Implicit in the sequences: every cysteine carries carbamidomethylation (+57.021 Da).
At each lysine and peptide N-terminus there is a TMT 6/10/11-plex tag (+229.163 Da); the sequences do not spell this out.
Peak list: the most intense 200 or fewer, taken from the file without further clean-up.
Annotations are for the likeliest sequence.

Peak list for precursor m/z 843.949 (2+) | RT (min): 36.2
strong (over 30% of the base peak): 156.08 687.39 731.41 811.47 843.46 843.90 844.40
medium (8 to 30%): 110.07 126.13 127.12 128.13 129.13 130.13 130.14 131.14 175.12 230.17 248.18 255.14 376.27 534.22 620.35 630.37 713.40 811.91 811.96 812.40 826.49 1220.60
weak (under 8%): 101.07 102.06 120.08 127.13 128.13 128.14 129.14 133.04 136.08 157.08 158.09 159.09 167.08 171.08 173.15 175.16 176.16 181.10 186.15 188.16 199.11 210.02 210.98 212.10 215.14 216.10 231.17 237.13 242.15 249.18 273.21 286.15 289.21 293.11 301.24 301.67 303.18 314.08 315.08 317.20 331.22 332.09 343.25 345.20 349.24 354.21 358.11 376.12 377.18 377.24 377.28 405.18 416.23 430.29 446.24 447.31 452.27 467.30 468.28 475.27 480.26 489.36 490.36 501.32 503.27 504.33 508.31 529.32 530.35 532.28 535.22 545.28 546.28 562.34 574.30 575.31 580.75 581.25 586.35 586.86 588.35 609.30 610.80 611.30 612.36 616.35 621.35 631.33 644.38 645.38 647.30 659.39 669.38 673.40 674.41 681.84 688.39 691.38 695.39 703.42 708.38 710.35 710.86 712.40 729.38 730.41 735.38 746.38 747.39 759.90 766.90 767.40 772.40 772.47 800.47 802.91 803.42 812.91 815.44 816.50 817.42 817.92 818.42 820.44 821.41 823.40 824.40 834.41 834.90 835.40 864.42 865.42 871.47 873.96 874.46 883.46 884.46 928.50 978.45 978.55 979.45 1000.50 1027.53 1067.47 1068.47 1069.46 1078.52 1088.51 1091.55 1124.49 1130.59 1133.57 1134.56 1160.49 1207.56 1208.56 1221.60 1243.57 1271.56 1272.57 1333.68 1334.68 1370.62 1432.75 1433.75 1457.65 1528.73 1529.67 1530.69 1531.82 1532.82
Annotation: 156.08 is y(1), 255.14 is y(2), 354.21 is y(3), 467.30 is y(4), 1000.50 is y(9), 317.20 is b(1), 446.24 is b(2), 574.30 is b(3), 687.39 is b(4), 871.47 is b(6), 928.50 is b(7), 1091.55 is b(8), 1220.60 is b(9), 1333.68 is b(10), 1432.75 is b(11), 1531.82 is b(12), 237.13 is y(2)-H2O, 669.38 is b(4)-H2O, 289.21 is a(1), 659.39 is a(4), 405.18 is internal-PSGY, 534.22 is internal-PSGYE, 647.30 is internal-PSGYEI, 101.07 is immonium Q, 102.06 is immonium E, 110.07 is immonium H, 136.08 is immonium Y, 230.17 is cleaved tag, 126.13 is reporter, 127.12 is reporter, 127.13 is reporter, 128.13 is reporter, 128.13 is reporter, 128.14 is reporter, 129.13 is reporter, 129.14 is reporter, 130.13 is reporter, 130.14 is reporter, 131.14 is reporter, 157.08 is y(1) 13C, 231.17 is cleaved tag 13C, 535.22 is internal-PSGYE 13C, 575.31 is b(3) 13C, 688.39 is b(4) 13C, 1221.60 is b(9) 13C, 1334.68 is b(10) 13C, 1433.75 is b(11) 13C, 1532.82 is b(12) 13C
Proposed peptide: SEQIPSGYEIVVH, 0.99
Modifications: only the fixed ones
Calculated monoisotopic mass: 1685.8827 Da
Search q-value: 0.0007
Neutral mass: 1685.883 Da
Cleavage: one end was not made by the enzyme

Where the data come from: The sample analysed here came from Oceanidesulfovibrio marinus. Sample details: run type: fraction series; strain: CS1; material: cells. Protein cleavage by trypsin. Tandem mass spectra were obtained on Q Exactive Plus by means of HCD fragmentation.